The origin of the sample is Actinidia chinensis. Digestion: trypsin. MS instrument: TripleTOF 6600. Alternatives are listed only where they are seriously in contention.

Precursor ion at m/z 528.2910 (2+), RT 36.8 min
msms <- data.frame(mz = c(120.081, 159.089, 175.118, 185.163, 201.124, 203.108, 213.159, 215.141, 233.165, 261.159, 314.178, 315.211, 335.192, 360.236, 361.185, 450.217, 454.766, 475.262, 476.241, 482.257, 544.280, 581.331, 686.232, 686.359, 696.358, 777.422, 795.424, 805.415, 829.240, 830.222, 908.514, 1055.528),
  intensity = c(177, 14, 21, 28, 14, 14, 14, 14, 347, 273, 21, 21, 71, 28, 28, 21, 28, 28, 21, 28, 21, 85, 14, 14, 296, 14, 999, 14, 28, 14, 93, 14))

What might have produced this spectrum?
FLVDVFTSK (99%)

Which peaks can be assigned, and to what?
795.42 [y7+]; 233.17 [a2+]; 696.36 [y6+]; 261.16 [b2+]; 120.08 [Imm-F]; 908.51 [y8+]; 581.33 [y5+]; 335.19 [y3+]; 454.77 [y8++]; 475.26 [b4+]; 482.26 [y4+]; 213.16 [internal LV]; 777.42 [y7-H2O+]